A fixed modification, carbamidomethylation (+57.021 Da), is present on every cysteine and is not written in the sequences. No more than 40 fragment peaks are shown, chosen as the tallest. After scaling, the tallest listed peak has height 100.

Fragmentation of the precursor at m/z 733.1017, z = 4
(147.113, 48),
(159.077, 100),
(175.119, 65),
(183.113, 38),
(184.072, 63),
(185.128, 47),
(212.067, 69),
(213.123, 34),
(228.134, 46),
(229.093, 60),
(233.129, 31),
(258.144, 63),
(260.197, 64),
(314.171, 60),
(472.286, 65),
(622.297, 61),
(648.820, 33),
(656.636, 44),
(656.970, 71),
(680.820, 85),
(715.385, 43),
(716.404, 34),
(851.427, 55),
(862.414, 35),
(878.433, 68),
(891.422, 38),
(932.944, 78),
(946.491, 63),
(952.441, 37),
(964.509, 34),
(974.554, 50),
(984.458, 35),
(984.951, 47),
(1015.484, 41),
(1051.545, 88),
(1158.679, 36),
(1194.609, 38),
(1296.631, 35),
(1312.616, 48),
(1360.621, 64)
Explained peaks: 175.119: y1 +R; 472.286: y4 +SLP; 715.385: y6 +QD; 878.433: y7 +Y; 1015.484: y8 +H; 1360.621: y11 +PTM(+15.99); 680.820: y11 2+; 862.414: y22 3+; 891.422: y23 3+ +S; 159.077: b2 +SA; 258.144: b3 +V; 228.134: y4-NH3 2+; 1296.631: y11-CH4SO; 648.820: y11-CH4SO 2+
Potential peptides:
1. SAVSGPDDYLQHSIVPTM(+15.99)HYQDSLPR (85%)
2. something unlisted (15%)
Chemical formula: C127H193N35O43S; Error: +2.2 ppm; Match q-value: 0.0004; Protein: Carnitine O-palmitoyltransferase 2, mitochondrial (Cpt2, P18886); Protein's organism: Rattus norvegicus; Precursor neutral mass: 2928.378 Da; Cleavage: one end was not made by the enzyme; Order not shown by the fragments: S1-A2, G5-V15, P16-M18, Q21-D22, S23-P25

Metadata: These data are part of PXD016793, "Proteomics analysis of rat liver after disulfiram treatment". This sample is of Rattus norvegicus origin. Protease used: trypsin. The fragmentation method was HCD, and the measurements were made on Q Exactive.